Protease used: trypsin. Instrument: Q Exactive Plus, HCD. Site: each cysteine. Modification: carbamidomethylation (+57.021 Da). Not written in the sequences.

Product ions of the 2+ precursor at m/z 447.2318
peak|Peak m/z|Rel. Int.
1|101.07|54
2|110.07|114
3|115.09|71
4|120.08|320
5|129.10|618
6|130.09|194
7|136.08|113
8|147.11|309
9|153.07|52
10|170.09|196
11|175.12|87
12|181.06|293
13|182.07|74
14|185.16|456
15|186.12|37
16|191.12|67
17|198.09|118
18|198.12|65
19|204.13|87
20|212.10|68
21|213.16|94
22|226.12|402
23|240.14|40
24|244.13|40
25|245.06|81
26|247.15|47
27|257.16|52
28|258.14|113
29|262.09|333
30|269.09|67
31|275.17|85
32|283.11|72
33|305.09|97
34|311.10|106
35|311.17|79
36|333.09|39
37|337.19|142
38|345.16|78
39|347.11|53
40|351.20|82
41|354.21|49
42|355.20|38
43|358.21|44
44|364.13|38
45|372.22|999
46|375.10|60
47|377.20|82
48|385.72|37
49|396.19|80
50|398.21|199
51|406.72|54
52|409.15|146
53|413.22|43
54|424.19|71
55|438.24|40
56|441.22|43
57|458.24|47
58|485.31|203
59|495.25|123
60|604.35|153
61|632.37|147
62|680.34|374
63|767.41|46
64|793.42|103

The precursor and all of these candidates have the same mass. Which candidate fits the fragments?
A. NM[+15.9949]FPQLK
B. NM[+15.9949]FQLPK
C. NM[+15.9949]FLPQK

NM[+15.9949]FLPQK, choice C. Matches among the b and y ions: 5 for A, 5 for B and 7 for C.

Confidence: firm
Peak labels:
y1	147.11
y2	275.17
y3	372.22
y4	485.31
y5	632.37
b2	262.09
b3	409.15
y1-H2O	129.10
y1-NH3	130.09
y2-H2O	257.16
y2-NH3	258.14
y3-H2O	354.21
y3-NH3	355.20
b2-CH4SO	198.09
b2-NH3	245.06
b3-CH4SO	345.16
b4-CH4SO	458.24
int FLP	358.21
immonium Q	101.07
immonium F	120.08